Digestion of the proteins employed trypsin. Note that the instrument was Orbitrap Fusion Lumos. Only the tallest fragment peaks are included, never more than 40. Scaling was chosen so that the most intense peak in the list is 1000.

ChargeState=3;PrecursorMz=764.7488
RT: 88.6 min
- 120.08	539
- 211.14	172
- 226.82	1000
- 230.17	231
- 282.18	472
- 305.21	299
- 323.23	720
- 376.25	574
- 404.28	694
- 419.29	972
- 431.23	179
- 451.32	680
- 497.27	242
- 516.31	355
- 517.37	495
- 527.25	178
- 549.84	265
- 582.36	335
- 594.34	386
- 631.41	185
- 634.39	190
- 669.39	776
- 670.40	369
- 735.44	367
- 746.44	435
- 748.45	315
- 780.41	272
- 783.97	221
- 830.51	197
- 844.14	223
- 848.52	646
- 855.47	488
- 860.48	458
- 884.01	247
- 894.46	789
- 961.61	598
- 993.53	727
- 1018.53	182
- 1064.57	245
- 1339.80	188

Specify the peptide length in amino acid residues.
A total of 14 residues.

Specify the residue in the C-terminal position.
Residue: lysine (K).

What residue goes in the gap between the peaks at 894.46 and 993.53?
Peak-to-peak difference 99.07; matches valine (V), residue mass 99.07.

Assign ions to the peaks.
282.18 int(PAL); 305.21 cleaved tag; 451.32 y1; 582.36 y2; 594.34 b3; 669.39 y3; 780.41 b4; 855.47 y4; 894.46 b5; 993.53 b6; 1018.53 y5

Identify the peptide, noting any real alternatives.
[+304.2071]-STTWNVPALYWSMK[+304.2071], confident

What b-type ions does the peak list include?
b3, b4, b5 and b6.

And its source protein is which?
D-ribose periplasmic binding protein (rbsB, Q6MLD7), residues 35 to 48.

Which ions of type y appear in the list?
y1, y2, y3, y4 and y5.